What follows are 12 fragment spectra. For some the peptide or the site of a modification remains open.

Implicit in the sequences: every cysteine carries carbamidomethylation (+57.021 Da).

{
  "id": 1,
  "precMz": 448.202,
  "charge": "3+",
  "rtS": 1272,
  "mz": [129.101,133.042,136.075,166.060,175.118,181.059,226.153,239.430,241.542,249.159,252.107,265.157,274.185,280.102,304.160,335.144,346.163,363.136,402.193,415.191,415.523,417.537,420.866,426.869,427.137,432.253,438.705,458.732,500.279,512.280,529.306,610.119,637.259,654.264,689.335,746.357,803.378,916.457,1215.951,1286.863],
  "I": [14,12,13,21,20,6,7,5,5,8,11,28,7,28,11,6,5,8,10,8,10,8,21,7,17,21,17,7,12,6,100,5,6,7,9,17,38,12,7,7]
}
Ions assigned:
175.118  y1 +R
304.160  y2 +E
432.253  y3 +K
529.306  y4 +P
265.157  y4 2+
689.335  y5 +C
746.357  y6 +G
803.378  y7 +G
402.193  y7 2+
916.457  y8 +L
458.732  y8 2+
166.060  b1 +[+27.9949]-H
280.102  b2 +N
427.137  b3 +M[+15.9949]
654.264  b6 +LGG
512.280  y4-NH3
363.136  b3-CH4SO
252.107  a2
426.869  parent-CH4SO 3+
226.153  int. PK
133.042  immonium C(cam)
Peptide call: [+27.9949]-HNM[+15.9949]LGGCPKER, good
Bonds covered: 10 of 10
Order not fixed by the main ion series: none

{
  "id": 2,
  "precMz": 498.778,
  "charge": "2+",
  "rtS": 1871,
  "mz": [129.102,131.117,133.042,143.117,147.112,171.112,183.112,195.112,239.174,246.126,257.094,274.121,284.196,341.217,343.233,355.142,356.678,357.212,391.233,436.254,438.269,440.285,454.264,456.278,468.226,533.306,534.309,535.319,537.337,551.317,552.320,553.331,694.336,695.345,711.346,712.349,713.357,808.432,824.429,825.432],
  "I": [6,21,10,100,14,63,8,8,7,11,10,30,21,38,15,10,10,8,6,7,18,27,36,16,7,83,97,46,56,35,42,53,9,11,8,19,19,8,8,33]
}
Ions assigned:
147.112  y1 +K
343.233  y3 +PV
456.278  y4 +P[+15.9949]
553.331  y5 +P
713.357  y6 +C
171.112  b2 +AV
284.196  b3 +L
129.102  y1-H2O
438.269  y4-H2O
143.117  a2
133.042  immonium C(cam)
Peptide call: AVLCPP[+15.9949]PVK, tentative / AVLCP[+15.9949]PPVK, speculative
These differ only in where the modification sits.

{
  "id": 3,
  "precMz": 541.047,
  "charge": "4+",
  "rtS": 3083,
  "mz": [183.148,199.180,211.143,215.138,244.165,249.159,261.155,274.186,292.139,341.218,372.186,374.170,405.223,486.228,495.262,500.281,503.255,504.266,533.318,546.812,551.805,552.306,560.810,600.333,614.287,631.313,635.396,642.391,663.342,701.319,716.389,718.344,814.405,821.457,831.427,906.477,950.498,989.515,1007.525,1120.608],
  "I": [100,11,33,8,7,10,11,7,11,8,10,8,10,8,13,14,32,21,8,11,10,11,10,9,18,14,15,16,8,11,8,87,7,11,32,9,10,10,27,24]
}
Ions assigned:
261.155  y3 +GGK
503.255  y5 +NQ
631.313  y6 +Q
718.344  y7 +S
831.427  y8 +L
211.143  b2 +[+26.0157]-AL
372.186  y4-NH3
486.228  y5-NH3
614.287  y6-NH3
701.319  y7-NH3
814.405  y8-NH3
600.333  b11-H2O 2+
821.457  b15-NH3 2+
183.148  a2
215.138  int. TL
292.139  int. PGH
374.170  int. PFE
405.223  int. LPGH
533.318  int. PGHLK
Peptide call: [+26.0157]-ALPGHLKPFETLLSQNQGGK, speculative

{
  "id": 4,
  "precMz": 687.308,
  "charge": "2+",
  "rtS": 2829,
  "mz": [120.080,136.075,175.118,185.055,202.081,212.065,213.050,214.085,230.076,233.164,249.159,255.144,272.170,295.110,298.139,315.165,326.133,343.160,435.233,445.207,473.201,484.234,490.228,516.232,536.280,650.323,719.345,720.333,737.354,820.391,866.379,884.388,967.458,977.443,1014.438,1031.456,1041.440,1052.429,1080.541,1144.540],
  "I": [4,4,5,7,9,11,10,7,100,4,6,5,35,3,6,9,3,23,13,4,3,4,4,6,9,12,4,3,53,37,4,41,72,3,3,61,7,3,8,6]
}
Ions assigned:
175.118  y1 +R
272.170  y2 +P
435.233  y3 +Y
536.280  y4 +T
650.323  y5 +N
737.354  y6 +S
884.388  y7 +M[+15.9949]
1031.456  y8 +F
516.232  y8 2+
1144.540  y9 +I
230.076  b2 +NN[+0.9840]
343.160  b3 +I
490.228  b4 +F
255.144  y2-NH3
719.345  y6-H2O
720.333  y6-NH3
820.391  y7-CH4SO
866.379  y7-H2O
967.458  y8-CH4SO
1014.438  y8-NH3
484.234  y8-CH4SO 2+
1080.541  y9-CH4SO
212.065  b2-H2O
213.050  b2-NH3
326.133  b3-NH3
473.201  b4-NH3
202.081  a2
315.165  a3
295.110  int. FM[+15.9949]
120.080  immonium F
136.075  immonium Y
Peptide call: NN[+0.9840]IFM[+15.9949]SNTYPR, tentative / N[+0.9840]NIFM[+15.9949]SNTYPR, tentative
These differ only in where the modification sits.

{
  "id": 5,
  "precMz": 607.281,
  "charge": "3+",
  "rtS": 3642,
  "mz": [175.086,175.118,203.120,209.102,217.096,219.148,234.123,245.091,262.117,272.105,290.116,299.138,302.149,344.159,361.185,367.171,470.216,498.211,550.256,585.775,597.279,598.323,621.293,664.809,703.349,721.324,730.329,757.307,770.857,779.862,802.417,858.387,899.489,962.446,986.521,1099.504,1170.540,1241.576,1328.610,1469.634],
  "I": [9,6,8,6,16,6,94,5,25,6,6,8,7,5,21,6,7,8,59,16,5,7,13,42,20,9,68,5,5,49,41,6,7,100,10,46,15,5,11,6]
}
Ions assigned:
175.118  y1 +R
703.349  y6
802.417  y7 +V
962.446  y8 +C
1099.504  y9 +H
550.256  y9 2+
1170.540  y10 +A
585.775  y10 2+
1241.576  y11 +A
621.293  y11 2+
1328.610  y12 +S
664.809  y12 2+
730.329  y13 2+ +M
779.862  y14 2+ +V
262.117  b2 +NF
361.185  b3 +V
721.324  b7
858.387  b8 +H
770.857  y14-H2O 2+
245.091  b2-NH3
344.159  b3-NH3
234.123  a2
209.102  int. AH
272.105  int. MSA-H2O
290.116  int. MSA
367.171  int. SAAH
Peptide call: NFVMSAAHCVN[-17.0265]GLNFR, speculative / NFVMSAAHCVNGLN[-17.0265]FR, speculative
These differ only in where the modification sits.

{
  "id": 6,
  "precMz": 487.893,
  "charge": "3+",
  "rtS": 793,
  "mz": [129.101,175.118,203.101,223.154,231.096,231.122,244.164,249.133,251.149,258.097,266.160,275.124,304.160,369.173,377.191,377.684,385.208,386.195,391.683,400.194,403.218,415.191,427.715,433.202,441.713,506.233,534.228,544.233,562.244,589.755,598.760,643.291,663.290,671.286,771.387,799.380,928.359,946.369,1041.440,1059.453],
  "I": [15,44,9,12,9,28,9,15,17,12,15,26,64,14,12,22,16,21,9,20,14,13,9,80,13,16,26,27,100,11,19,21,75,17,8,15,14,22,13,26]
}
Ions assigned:
175.118  y1 +R
304.160  y2 +E
433.202  y3 +E
562.244  y4 +E
663.290  y5 +T
946.369  y8 +D[-18.0106]GE
1059.453  y9 +L
598.760  y10 2+ +H
266.160  b2 +KH
403.218  b3 +H
799.380  b7
400.194  b7 2+
415.191  y3-H2O
544.233  y4-H2O
928.359  y8-H2O
1041.440  y9-H2O
589.755  y10-H2O 2+
249.133  b2-NH3
385.208  b3-H2O
386.195  b3-NH3
391.683  b7-NH3 2+
441.713  b8-H2O 2+
506.233  b9-H2O 2+
771.387  a7
203.101  int. ET-CO
223.154  int. HL-CO
231.096  int. ET
251.149  int. HL
275.124  int. HH
Peptide call: KHHLD[-18.0106]GETEEER, tentative / KHHLDGE[-18.0106]TEEER, speculative
These differ only in where the modification sits.

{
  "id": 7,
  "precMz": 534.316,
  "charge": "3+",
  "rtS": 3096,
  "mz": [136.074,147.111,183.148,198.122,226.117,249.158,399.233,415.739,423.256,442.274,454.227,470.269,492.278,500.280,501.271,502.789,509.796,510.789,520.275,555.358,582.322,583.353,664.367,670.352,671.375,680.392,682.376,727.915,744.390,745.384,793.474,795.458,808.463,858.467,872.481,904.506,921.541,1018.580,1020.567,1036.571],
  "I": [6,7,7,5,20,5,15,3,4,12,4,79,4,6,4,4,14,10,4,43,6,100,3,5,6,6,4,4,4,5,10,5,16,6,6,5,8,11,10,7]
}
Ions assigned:
147.111  y1 +K
423.256  y3 +YL
680.392  y5 +DK[+14.0157]
793.474  y6 +I
1018.580  y8 +PQ
509.796  y8 2+
399.233  b3 +RIE
470.269  b4 +A
583.353  b5 +I
808.463  b7 +PQ
921.541  b8 +I
1036.571  b9 +D
671.375  b11 2+ +K[+14.0157]Y
727.915  b12 2+ +L
904.506  y7-NH3
442.274  a4
555.358  a5
198.122  int. PQ-CO
226.117  int. PQ
454.227  int. PQID
136.074  immonium Y
Peptide call: RIEAIPQIDK[+14.0157]YLK, good
Bonds covered: 9 of 12
Order not fixed by the main ion series: R1-E3, P6-Q7

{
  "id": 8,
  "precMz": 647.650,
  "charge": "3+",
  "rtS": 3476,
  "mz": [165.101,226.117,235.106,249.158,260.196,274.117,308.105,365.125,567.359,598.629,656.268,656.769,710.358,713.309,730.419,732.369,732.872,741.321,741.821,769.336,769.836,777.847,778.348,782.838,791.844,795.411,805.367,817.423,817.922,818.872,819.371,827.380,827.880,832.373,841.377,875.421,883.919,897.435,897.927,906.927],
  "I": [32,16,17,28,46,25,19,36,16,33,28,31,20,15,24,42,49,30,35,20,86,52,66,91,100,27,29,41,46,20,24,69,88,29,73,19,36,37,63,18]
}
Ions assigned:
260.196  y2 +LK
732.369  y14 2+
817.423  y16 2+ +GL
897.435  y17 2+ +C
598.629  y17 3+
308.105  b2 +FC
365.125  b3 +G
732.872  y14 2+ iso1
817.922  y16 2+ iso1
Peptide call: FCGLPQPSTVGELGTVLK and a calcium ion in place of two protons (+37.947 Da), position not fixed by the fragments, tentative

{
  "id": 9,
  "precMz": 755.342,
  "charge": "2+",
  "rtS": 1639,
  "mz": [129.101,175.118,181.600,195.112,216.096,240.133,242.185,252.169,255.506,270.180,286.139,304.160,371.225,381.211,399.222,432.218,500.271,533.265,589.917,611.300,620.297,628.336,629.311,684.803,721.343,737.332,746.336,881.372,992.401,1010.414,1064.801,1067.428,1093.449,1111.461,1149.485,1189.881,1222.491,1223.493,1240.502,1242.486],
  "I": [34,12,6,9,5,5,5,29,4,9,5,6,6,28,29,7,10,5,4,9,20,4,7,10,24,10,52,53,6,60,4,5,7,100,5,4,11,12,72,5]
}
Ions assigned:
175.118  y1 +R
304.160  y2 +E
432.218  y3 +Q
533.265  y4 +T
620.297  y5 +S
721.343  y6 +T
881.372  y7 +C
1010.414  y8 +E
1111.461  y9 +T
1240.502  y10 +E
684.803  y11 2+ +K
270.180  b2 +[+27.9949]-IK
399.222  b3 +E
500.271  b4 +T
629.311  b5 +E
992.401  y8-H2O
1093.449  y9-H2O
1222.491  y10-H2O
252.169  b2-H2O
381.211  b3-H2O
611.300  b5-H2O
242.185  a2
371.225  a3
746.336  parent-H2O 2+
1223.493  y10-H2O iso1
Peptide call: [+27.9949]-IKETECTSTQER, good
Bonds covered: 11 of 11
Order not fixed by the main ion series: none

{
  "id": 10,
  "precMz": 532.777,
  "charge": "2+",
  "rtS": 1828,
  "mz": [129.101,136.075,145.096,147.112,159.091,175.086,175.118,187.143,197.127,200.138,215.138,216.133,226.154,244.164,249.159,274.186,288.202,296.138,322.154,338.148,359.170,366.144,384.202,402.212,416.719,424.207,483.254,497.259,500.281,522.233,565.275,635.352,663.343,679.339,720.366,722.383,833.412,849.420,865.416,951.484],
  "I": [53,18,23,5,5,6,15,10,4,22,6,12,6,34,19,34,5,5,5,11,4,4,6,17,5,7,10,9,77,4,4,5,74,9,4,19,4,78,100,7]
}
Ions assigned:
175.118  y1 +R
274.186  y2 +V
500.281  y4 +PE
663.343  y5 +Y
865.416  y6 +W[+15.9949]
497.259  y7 2+ +K
200.138  b2 +AK
402.212  b3 +W[+15.9949]
565.275  b4 +Y
483.254  y4-NH3
424.207  y6-H2O 2+
384.202  b3-H2O
338.148  int. W[+15.9949]Y-CO
366.144  int. W[+15.9949]Y
136.075  immonium Y
159.091  immonium W
Peptide call: AKW[+15.9949]YPEVR, fair

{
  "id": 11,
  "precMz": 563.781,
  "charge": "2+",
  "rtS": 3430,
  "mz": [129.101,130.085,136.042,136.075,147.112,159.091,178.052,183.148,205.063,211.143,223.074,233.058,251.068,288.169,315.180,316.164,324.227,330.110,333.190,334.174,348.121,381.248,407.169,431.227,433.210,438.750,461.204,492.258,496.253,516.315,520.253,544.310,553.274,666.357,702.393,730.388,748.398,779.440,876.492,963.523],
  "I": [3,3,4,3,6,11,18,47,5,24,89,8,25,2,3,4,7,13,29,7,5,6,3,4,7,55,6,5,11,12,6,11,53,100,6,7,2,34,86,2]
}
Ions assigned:
147.112  y1 +K
333.190  y2 +W
496.253  y3 +Y
553.274  y4 +G
666.357  y5 +L
779.440  y6 +I
876.492  y7 +P
438.750  y7 2+
963.523  y8 +S
251.068  b2 +M[+31.9898]S
348.121  b3 +P
461.204  b4 +I
129.101  y1-H2O
130.085  y1-NH3
315.180  y2-H2O
316.164  y2-NH3
233.058  b2-H2O
330.110  b3-H2O
136.042  a1
223.074  a2
433.210  a4
183.148  int. PI-CO
211.143  int. PI
324.227  int. PIL
334.174  int. LGY
381.248  int. PILG
407.169  int. GYW
520.253  int. LGYW
544.310  int. PILGY
730.388  int. PILGYW
136.075  immonium Y
159.091  immonium W
Peptide call: M[+31.9898]SPILGYWK, good
Bonds covered: 8 of 8
Order not fixed by the main ion series: none

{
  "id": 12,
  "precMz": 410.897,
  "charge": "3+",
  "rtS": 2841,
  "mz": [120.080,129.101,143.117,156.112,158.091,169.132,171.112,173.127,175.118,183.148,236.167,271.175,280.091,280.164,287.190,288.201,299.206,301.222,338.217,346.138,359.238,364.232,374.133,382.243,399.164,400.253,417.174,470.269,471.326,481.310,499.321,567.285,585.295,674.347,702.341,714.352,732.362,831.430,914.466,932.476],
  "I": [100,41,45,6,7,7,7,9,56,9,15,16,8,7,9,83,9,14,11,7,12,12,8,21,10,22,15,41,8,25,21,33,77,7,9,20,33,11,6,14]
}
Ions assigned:
175.118  y1 +R
288.201  y2 +I
359.238  y3 +A
470.269  y4 +E[-18.0106]
585.295  y5 +D
732.362  y6 +F
831.430  y7 +V
932.476  y8 +T
171.112  b2 +GL
299.206  b3 +K
400.253  b4 +T
499.321  b5 +V
158.091  y1-NH3
271.175  y2-NH3
567.285  y5-H2O
714.352  y6-H2O
914.466  y8-H2O
382.243  b4-H2O
481.310  b5-H2O
143.117  a2
471.326  a5
374.133  int. FDE[-18.0106]
120.080  immonium F
Peptide call: GLKTVFDE[-18.0106]AIR, fair / GLKTVFD[-18.0106]EAIR, speculative
These differ only in where the modification sits.

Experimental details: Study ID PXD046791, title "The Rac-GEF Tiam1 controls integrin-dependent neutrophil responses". Sample organism: Mus musculus. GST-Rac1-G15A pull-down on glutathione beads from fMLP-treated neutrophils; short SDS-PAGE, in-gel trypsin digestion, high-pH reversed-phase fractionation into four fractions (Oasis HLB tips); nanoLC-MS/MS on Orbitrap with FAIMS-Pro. Experimental condition: material: neutrophils; treatment: fMLP; bait GST-Rac1-G15A; extract: GST-Rac1-G15A pull-down, high-pH reversed-phase fractions. The digestion used trypsin. How were the spectra acquired? On Orbitrap Fusion Lumos, using HCD.